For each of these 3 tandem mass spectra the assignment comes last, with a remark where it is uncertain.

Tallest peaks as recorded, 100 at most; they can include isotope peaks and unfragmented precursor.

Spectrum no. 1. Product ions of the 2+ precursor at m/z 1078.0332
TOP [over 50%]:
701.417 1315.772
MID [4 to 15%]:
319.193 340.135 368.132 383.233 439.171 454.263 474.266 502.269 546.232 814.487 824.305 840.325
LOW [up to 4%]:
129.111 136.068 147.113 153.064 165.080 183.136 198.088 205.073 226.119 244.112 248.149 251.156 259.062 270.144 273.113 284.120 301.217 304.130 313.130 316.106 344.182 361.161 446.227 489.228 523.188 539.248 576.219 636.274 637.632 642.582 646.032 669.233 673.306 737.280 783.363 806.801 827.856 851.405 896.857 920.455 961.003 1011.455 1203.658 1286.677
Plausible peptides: {"M(ox)GYAGNTEPQYIIPTAIATK": "probable"}
Mods: oxidation on M1
Bonds covered: 6 of 19
Marked peaks:
| m/z | ion |
|---|---|
| 147.113 | y1 |
| 226.119 | int. PQ |
| 304.130 | b3-CH4SO |
| 319.193 | y3 |
| 340.135 | a3 |
| 368.132 | b3 |
| 383.233 | int. IPTA |
| 439.171 | b4 |
| 502.269 | int. PQYI |
| 546.232 | b6-CH4SO |
| 701.417 | y7 |
| 840.325 | b8 |
| 1315.772 | y12 |

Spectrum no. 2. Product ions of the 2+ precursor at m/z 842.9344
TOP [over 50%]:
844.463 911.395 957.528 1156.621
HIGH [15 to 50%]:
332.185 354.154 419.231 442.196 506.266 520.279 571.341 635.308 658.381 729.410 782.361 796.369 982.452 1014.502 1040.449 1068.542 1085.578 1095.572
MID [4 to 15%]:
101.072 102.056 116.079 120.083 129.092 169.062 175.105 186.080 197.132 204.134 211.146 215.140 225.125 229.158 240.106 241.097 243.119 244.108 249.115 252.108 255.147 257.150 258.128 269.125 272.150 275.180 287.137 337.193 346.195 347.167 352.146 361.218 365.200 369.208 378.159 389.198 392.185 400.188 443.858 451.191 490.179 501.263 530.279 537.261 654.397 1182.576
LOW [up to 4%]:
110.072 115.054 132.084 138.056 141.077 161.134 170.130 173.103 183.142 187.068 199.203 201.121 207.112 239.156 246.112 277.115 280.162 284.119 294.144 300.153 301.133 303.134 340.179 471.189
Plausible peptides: unassigned

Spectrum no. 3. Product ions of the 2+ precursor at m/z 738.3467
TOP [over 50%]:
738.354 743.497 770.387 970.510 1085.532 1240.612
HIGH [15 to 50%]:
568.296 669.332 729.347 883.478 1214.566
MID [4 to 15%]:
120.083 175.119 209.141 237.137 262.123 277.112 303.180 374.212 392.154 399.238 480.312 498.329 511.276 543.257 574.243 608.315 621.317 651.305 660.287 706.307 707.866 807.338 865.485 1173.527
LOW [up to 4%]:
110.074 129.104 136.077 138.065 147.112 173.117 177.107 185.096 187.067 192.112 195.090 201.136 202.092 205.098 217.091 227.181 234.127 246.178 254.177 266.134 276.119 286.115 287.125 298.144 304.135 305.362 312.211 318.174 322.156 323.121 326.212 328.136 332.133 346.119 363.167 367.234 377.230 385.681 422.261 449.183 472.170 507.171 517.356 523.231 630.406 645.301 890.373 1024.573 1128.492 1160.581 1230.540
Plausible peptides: {"GGFEDSLTTGHAGAR": "probable"}
Mods: none
Bonds covered: 12 of 14
Marked peaks:
| m/z | ion |
|---|---|
| 110.074 | imm. H |
| 120.083 | imm. F |
| 175.119 | y1 |
| 195.090 | int. GH |
| 205.098 | int. GF |
| 234.127 | a3 |
| 262.123 | b3 |
| 303.180 | y3 |
| 374.212 | y4 |
| 511.276 | y5 |
| 568.296 | y6 |
| 651.305 | b14^2 |
| 669.332 | y7 |
| 706.307 | b7 |
| 729.347 | precursor-H2O^2 |
| 770.387 | y8 |
| 807.338 | b8 |
| 883.478 | y9 |
| 890.373 | b9-H2O |
| 970.510 | y10 |
| 1085.532 | y11 |
| 1173.527 | b12 |
| 1214.566 | y12 |
| 1230.540 | b13 |

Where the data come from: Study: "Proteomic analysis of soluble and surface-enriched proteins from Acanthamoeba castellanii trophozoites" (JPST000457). Proteolytic enzyme: trypsin.